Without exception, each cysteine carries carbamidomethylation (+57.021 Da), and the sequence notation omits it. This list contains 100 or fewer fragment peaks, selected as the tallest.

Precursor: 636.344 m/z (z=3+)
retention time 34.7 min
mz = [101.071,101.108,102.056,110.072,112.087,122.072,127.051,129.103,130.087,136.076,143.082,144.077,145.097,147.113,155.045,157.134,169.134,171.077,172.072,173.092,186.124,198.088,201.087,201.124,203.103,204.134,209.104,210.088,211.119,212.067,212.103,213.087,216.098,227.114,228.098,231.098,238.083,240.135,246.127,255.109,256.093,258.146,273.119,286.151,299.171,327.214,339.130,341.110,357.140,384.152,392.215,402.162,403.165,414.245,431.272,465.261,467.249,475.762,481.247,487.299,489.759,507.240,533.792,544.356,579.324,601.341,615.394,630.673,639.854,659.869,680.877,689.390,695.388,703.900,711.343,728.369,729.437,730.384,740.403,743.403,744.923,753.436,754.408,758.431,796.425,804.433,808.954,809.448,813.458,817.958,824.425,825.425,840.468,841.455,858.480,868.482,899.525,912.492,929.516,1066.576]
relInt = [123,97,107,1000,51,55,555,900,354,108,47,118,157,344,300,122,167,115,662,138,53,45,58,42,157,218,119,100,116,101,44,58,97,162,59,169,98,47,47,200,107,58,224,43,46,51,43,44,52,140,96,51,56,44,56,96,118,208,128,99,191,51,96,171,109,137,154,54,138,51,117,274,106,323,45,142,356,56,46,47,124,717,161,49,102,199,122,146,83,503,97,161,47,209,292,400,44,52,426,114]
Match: GNTEVARIHAENAIRQK
Chance of being right: 99%
Elemental formula: C79H135N29O26 | Matched intensity: 70% | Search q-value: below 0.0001 | Protein: Charged multivesicular body protein 1B2 (Chmp1b2, Q9CQD4) | Organism: Mus musculus | Measured neutral mass: 1906.010 Da
Matched peaks: 101.071 imm. Q; 101.108 imm. K; 102.056 imm. E; 110.072 imm. H; 112.087 imm. R-NH3; 129.103 y1-H2O; 130.087 y1-NH3; 144.077 a2; 147.113 y1; 155.045 b2-NH3; 172.072 b2; 173.092 int AE-CO; 198.088 int NT-H2O; 201.087 int AE; 203.103 int TE-CO; 209.104 int HA; 213.087 int TE-H2O; 216.098 int NT; 231.098 int TE; 255.109 b3-H2O; 256.093 b3-NH3; 258.146 y2-NH3; 273.119 b3; 299.171 int NAI; 327.214 int VAR; 384.152 b4-H2O; 402.162 b4; 414.245 y3-NH3; 431.272 y3; 465.261 y8(2+); 481.247 b9-NH3(2+); 489.759 b9(2+); 533.792 y9(2+); 544.356 y4; 579.324 y15(3+); 615.394 y5; 630.673 parent-NH3(3+); 659.869 y11-NH3(2+); 695.388 y12-NH3(2+); 703.900 y12(2+); 711.343 b7-NH3; 728.369 b7; 729.437 y6; 744.923 y13-NH3(2+); 753.436 y13(2+); 808.954 y14-H2O(2+); 809.448 y14-NH3(2+); 813.458 a8; 817.958 y14(2+); 824.425 b8-NH3; 840.468 y7-H2O; 841.455 b8; 858.480 y7; 868.482 y15(2+); 912.492 y8-NH3; 929.516 y8; 1066.576 y9

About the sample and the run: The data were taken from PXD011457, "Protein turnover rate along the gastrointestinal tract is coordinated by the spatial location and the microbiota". Species of origin: Mus musculus. Sample details: fraction: SAX fraction pH 11. Proteins were digested with trypsin. MS2 fragmentation method: HCD.